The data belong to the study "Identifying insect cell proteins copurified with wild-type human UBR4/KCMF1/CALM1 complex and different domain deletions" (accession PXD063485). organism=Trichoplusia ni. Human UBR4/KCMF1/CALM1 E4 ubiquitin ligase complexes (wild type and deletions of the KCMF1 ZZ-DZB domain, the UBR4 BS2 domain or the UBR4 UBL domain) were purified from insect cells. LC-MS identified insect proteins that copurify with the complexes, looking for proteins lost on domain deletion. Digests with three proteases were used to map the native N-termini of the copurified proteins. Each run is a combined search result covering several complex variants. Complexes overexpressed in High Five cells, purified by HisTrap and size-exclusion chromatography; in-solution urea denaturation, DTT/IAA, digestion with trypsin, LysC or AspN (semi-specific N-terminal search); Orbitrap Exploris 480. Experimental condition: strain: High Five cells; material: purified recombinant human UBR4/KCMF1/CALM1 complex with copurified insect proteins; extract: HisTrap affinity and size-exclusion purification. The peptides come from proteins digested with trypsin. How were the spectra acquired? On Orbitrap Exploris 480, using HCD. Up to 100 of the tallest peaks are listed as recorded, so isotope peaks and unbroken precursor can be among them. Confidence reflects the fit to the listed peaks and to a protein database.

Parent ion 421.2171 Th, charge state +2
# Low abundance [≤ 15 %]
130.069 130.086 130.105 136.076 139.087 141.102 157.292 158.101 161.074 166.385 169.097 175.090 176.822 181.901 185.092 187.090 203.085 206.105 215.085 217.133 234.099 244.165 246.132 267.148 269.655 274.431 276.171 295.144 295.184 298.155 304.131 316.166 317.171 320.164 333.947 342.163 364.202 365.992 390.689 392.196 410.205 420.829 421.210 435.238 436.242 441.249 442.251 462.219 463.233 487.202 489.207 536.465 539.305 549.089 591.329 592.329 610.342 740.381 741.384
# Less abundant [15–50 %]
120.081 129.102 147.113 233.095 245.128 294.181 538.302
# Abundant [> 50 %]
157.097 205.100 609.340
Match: TMAPFFK
Probability: 99%
Mods: none
Molecular formula: C41H60N8O9S
Explained intensity: 72%
Bond coverage: 6 of 6
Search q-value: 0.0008
Protein: Dynein heavy chain, cytoplasmic (LOC113503403, A0A7E5WLB6)
Position in protein: 155-161
Precursor neutral mass: 840.420 Da
Assignments: imm F = 120.08, y1-H2O+ = 129.10, y1-NH3+ = 130.09, y1-H2O+ isotope = 130.11, internal AP-CO = 141.10, y1+ = 147.11, internal AP = 169.10, internal MA-CO = 175.09, internal MA = 203.09, a2+ = 205.10, a2+ isotope = 206.11, b2-H2O+ = 215.09, internal PF-CO = 217.13, b2+ = 233.10, b2+ isotope = 234.10, internal PF = 245.13, internal PF isotope = 246.13, internal FF-CO = 267.15, y4++ = 269.66, y2-H2O+ = 276.17, y2+ = 294.18, internal FF = 295.14, y2+ isotope = 295.18, b3+ = 304.13, internal APF = 316.17, internal APF isotope = 317.17, internal PFF = 392.20, y3+ = 441.25, y3+ isotope = 442.25, internal APFF = 463.23, y4+ = 538.30, y4+ isotope = 539.31, y5+ = 609.34, y5+ isotope = 610.34, y6+ = 740.38, y6+ isotope = 741.38